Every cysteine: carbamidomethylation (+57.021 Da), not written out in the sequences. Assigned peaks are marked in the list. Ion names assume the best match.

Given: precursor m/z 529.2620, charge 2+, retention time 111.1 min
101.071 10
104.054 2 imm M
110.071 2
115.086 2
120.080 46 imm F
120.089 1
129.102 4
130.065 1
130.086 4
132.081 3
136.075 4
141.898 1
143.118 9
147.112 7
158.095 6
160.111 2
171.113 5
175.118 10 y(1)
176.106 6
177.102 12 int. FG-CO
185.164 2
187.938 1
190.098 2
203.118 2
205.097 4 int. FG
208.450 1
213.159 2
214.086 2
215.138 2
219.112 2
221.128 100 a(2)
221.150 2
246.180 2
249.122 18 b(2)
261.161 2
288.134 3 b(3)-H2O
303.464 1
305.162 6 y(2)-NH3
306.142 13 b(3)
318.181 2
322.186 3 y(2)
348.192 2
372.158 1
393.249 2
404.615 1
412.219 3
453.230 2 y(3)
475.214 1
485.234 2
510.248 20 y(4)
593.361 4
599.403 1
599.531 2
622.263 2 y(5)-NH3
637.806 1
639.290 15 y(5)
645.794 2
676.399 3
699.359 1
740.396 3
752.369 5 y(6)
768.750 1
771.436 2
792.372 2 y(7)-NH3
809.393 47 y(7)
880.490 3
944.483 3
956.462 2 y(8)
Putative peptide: TFGLEGMFR (99%)
Modified residues: none
Elemental formula: C48H72N12O13S
Monoisotopic mass: 1056.5063 Da
Explained intensity: 70%
Bond coverage: 8 of 8
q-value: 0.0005
Neutral mass: 1056.509 Da
Order not shown by the fragments: none
Apparently also in the isolation window: LGFM[Oxidation]SLFVK (2+), giving 147.112 = y(1), 171.113 = b(2), 246.180 = y(2), 318.181 = b(3), 393.249 = y(3), 593.361 = y(5), 740.396 = y(6), 944.483 = y(8)

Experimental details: Proteolysis was carried out with trypsin. Acquired on Q Exactive with HCD.